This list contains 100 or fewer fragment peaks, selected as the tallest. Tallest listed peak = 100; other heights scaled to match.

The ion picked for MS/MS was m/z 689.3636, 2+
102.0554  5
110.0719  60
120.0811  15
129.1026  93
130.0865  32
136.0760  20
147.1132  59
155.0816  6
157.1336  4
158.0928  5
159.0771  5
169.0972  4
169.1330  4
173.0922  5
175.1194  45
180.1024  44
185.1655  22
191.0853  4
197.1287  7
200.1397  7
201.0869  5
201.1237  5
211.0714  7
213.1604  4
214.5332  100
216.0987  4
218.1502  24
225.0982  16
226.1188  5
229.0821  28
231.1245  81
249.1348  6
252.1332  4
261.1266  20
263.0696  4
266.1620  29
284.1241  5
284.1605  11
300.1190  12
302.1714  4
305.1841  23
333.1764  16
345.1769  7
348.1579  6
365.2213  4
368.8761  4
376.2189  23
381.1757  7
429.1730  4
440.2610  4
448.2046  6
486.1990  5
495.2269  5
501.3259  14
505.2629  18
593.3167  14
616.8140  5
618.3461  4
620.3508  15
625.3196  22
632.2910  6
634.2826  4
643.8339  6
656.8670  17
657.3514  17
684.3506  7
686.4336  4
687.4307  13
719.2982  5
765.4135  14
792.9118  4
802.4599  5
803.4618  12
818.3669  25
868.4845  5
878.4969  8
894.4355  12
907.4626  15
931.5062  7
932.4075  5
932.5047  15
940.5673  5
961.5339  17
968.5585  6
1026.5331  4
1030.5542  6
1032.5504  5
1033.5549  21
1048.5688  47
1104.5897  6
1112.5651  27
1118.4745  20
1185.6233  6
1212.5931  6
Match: KHSM[Oxidation]LFIEASAK - almost certain
Modifications: oxidation on M4
Calculated mass: 1376.7122 Da
Matched intensity: 40%
Backbone bonds with an ion: 10 of 11
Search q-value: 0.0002
Measured neutral mass: 1376.713 Da
What each peak is:
y1-18	129.1026
immonium H	110.0719
y1	147.1132
y10-64	1048.5688
y1-17	130.0865
b2	266.1620
y10	1112.5651
y2	218.1502
y3	305.1841
y4	376.2189
y11(2+)	625.3196
y5	505.2629
y9-64	961.5339
immonium F	120.0811
y7	765.4135
y11-64(2+)	593.3167
y8	878.4969
y2-18	200.1397
y11-64	1185.6233
b2-17	249.1348
int SM[Oxidation]L	348.1579
immonium E	102.0554
int SM[Oxidation]LF	495.2269
y2-17	201.1237
y6	618.3461
Another precursor seems to contribute: IM[Oxidation]ADNPSWDGEK/2 at m/z 689.80, with b2 261.1266, y3 333.1764, y4 448.2046, y5 634.2826, y7 818.3669, y8 932.4075, y10 1118.4745

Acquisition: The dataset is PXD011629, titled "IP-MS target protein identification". Antibody cross-linked to CNBr-activated Sepharose 4B, pull-down from membrane or nuclear extracts; target band excised from Coomassie-stained SDS-PAGE, in-gel digested; LC-MS/MS on Q Exactive or LTQ Orbitrap Velos. Digestion: trypsin. Fragmentation was done with HCD.